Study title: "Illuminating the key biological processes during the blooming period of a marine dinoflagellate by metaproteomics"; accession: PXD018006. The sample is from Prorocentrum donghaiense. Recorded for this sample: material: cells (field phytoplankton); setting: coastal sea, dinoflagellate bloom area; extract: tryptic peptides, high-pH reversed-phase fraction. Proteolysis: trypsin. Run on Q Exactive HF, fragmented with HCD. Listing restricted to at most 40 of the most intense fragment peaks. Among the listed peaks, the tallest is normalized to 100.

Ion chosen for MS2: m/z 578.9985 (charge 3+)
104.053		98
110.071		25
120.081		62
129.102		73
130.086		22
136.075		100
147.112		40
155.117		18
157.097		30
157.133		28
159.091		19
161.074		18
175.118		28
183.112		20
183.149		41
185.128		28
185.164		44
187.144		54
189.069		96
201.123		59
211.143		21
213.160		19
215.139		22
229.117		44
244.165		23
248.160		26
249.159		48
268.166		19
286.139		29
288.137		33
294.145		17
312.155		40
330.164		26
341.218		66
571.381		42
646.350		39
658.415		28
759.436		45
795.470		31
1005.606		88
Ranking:
1. MGVEVTIPIHSPLLTK, probability 0.99
Mods: none
Molecular formula: C79H135N19O22S
Monoisotopic mass: 1733.9750 Da
Error: -0.8 ppm
Intensity explained: 44%
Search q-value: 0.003
From protein: 50S ribosomal protein L19, chloroplastic (PCOR1329_LOCUS23099, A0ABN9RSR1)
Peak identities: imm(M) 104.053; imm(H) 110.071; y1-H2O 129.102; y1-NH3 130.086; y1 147.112; a2 161.074; b2 189.069; y2 248.160; internal GVE 286.139; b3 288.137; internal EVT-H2O 312.155; internal EVT 330.164; y5 571.381; y6 658.415; y7 795.470; y9 1005.606